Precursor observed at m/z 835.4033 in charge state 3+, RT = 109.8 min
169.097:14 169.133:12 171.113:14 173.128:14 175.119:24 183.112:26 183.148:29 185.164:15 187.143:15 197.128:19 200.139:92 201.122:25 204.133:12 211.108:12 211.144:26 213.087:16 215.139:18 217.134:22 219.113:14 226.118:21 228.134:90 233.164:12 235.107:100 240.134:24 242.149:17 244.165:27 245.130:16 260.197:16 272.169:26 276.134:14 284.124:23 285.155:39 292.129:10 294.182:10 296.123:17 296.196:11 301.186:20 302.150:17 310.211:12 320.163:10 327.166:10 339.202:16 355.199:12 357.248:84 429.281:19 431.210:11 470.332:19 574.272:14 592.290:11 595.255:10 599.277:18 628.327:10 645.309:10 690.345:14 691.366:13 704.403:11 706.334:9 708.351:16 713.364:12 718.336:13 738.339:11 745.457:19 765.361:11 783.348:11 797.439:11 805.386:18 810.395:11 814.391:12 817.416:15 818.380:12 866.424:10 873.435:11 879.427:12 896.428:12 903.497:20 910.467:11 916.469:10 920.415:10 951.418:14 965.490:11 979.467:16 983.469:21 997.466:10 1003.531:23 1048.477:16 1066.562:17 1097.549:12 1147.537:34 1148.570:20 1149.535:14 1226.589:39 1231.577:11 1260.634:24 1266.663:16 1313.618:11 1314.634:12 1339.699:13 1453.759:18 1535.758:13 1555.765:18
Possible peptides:
1) DFNGSLMLADTLC[Carbamidomethyl]YAQQFKPK[Carbamidomethyl] [0.30]
2) DFNGSLMLADTLC[Carbamidomethyl]YAQQFK[Carbamidomethyl]PK [0.10]
Ions assigned (first sequence): 235.107 = a2 | 1226.589 = y9 | 903.497 = y7 | 301.186 = y2 | 429.281 = y3 | 1555.765 = y12 | 805.386 = y13-NH3^2 | 1066.562 = y8 | 1339.699 = y10 | 204.133 = y1 | 704.403 = y5

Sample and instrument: Sample details: organism: Cuerna striata; material: spermatostyles (pooled from several males); extract: SDS-PAGE gel slice, in-gel tryptic digest; fraction: gel slice 2. The protease here was trypsin. Mass spectrometer: Orbitrap Fusion Lumos.